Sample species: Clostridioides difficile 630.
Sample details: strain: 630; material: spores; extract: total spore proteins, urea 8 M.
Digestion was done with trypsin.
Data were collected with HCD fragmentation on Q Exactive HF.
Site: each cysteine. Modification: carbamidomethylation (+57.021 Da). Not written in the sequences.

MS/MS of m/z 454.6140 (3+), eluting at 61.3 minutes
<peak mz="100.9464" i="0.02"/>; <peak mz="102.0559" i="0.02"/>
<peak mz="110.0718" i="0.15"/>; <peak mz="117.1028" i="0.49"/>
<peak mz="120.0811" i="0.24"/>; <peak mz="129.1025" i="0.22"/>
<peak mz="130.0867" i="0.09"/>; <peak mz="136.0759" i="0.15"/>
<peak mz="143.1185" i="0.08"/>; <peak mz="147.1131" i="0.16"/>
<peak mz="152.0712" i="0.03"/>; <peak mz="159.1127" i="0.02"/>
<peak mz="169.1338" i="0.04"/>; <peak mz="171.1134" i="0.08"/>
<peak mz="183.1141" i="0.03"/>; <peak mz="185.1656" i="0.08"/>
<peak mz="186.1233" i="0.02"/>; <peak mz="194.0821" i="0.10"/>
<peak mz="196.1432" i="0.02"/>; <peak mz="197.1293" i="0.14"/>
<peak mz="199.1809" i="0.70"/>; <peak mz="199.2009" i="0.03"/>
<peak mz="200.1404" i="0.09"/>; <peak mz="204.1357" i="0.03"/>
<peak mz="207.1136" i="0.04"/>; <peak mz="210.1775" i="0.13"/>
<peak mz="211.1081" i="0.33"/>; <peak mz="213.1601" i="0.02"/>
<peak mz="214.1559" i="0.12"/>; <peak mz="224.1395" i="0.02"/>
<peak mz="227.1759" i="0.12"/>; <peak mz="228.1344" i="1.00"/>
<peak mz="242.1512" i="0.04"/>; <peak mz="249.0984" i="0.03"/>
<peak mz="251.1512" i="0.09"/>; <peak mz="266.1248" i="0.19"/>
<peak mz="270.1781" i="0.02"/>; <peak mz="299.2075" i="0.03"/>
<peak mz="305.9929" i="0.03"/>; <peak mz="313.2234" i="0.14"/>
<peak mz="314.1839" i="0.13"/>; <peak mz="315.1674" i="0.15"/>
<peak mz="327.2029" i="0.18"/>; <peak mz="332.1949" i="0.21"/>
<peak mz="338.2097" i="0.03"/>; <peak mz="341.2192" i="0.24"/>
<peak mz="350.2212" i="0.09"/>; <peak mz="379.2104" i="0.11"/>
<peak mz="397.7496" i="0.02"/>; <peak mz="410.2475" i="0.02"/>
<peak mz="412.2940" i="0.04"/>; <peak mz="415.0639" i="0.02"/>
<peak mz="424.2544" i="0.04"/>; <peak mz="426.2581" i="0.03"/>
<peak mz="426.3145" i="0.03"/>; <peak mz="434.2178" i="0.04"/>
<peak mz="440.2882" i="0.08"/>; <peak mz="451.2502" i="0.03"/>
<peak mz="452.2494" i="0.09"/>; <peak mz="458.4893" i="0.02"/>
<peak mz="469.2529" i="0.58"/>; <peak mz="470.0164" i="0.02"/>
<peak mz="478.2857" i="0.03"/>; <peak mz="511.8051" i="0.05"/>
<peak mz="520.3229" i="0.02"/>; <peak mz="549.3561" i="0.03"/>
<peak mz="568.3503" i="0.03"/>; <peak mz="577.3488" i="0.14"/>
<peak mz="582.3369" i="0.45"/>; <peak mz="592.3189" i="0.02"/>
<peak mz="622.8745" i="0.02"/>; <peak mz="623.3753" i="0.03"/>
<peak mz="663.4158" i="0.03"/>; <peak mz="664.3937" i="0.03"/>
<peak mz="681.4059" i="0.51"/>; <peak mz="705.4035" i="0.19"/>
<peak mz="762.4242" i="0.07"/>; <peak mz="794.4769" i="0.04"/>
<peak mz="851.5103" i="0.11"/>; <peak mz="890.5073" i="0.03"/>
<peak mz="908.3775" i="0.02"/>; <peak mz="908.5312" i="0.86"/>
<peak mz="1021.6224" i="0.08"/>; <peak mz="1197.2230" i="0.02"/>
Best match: VQLIGGIVIHQGK, low; or VQLIGGIVLHQGK, low
I/L variants: identical fragment masses.
Measured neutral mass: 1360.820 Da
Peaks accounted for, taking the likeliest candidate:
* 147.11 = y1
* 204.14 = y2
* 332.19 = y3
* 469.25 = y4
* 582.34 = y5
* 681.41 = y6
* 397.75 = y7++
* 851.51 = y8
* 426.26 = y8++
* 908.53 = y9
* 1021.62 = y10
* 228.13 = b2
* 341.22 = b3
* 568.35 = b6
* 129.10 = y1-H2O
* 130.09 = y1-NH3
* 186.12 = y2-H2O
* 314.18 = y3-H2O
* 315.17 = y3-NH3
* 623.38 = y12-NH3++
* 211.11 = b2-NH3
* 663.42 = b7-H2O
* 200.14 = a2
* 313.22 = a3
* 143.12 = internal-IG-CO
* 171.11 = internal-IG
* 185.17 = internal-IV-CO
* 199.18 = internal-LI-CO
* 213.16 = internal-IV
* 214.16 = internal-QL-CO
* 227.18 = internal-LI
* 242.15 = internal-QL
* 251.15 = internal-IH
* 266.12 = internal-HQ
* 327.20 = internal-GGIV
* 350.22 = internal-VIH
* 379.21 = internal-IHQ
* 110.07 = immonium H